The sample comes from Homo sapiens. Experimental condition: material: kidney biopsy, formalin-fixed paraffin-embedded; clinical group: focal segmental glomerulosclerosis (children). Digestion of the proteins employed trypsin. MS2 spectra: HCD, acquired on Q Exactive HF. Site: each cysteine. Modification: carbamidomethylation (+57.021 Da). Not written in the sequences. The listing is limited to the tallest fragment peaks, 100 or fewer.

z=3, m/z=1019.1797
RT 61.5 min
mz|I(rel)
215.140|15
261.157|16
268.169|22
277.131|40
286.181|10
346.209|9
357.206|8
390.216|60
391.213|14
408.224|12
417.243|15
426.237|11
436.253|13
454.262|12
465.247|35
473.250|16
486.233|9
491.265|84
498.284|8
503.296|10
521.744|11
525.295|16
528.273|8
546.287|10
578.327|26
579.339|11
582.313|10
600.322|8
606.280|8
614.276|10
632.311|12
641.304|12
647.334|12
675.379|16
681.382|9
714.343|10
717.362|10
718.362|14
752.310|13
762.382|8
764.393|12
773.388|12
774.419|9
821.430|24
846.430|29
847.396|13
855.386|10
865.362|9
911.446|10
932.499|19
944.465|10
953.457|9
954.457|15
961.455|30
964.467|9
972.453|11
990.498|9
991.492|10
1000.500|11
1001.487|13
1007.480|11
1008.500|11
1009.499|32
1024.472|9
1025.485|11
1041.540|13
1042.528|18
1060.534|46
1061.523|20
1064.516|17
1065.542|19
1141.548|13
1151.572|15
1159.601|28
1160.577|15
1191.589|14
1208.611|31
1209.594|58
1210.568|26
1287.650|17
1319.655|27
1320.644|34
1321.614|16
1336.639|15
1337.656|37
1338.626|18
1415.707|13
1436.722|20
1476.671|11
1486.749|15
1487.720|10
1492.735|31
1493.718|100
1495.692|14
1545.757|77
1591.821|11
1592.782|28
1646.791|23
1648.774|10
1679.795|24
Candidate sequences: none found
Measured neutral mass: 3054.517 Da